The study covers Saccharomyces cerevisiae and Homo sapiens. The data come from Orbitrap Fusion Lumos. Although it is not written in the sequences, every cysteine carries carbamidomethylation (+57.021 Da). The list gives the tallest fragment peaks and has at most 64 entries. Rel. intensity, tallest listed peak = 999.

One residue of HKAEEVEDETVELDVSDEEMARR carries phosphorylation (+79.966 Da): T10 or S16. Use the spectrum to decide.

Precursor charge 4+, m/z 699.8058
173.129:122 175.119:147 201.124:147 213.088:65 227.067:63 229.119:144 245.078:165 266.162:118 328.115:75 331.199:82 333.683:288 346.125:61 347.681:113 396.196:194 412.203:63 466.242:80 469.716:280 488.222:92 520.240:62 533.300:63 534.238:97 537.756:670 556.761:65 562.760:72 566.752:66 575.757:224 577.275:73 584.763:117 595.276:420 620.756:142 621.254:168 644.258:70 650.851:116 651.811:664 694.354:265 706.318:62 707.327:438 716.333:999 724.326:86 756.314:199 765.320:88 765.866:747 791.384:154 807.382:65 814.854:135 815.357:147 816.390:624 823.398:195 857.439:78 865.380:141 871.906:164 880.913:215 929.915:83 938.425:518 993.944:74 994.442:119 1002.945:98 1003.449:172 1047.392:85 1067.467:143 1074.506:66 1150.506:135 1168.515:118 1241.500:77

With the modification on S16 there is a fit to b10(2+) at 584.763, y13(2+) at 814.854 and b10 at 1168.515; with it on T10 there is not. S16 is the site: HKAEEVEDETVELDVS(+79.97)DEEMARR.

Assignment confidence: very strong
Ions assigned: 173.129 [int. TV-CO]; 175.119 [y1]; 201.124 [int. TV]; 227.067 [int. ED-H2O]; 229.119 [int. EV]; 245.078 [int. ED]; 266.162 [b2]; 328.115 [int. DET-H2O]; 346.125 [int. DET]; 347.681 [b6(2+)]; 396.196 [y6(2+)]; 412.203 [b7(2+)]; 466.242 [b4]; 469.716 [b8(2+)]; 488.222 [y8-H3PO4(2+)]; 533.300 [y4]; 534.238 [b9(2+)]; 537.756 [y9-H3PO4(2+)]; 575.757 [b10-H2O(2+)]; 584.763 [b10(2+)]; 644.258 [y10(2+)]; 651.811 [y11-H3PO4(2+)]; 694.354 [b6]; 716.333 [y12-H3PO4(2+)]; 756.314 [y12-H2O(2+)]; 765.320 [y12(2+)]; 765.866 [y13-H3PO4(2+)]; 791.384 [y6]; 814.854 [y13(2+)]; 815.357 [y13(2+) M+1]; 816.390 [y14-H3PO4(2+)]; 823.398 [b7]; 865.380 [y14(2+)]; 880.913 [y15-H3PO4(2+)]; 938.425 [b8]; 1002.945 [y17-H3PO4(2+)]; 1003.449 [y17-H3PO4(2+) M+1]; 1067.467 [b9]; 1074.506 [y9-H3PO4]; 1150.506 [b10-H2O]; 1168.515 [b10]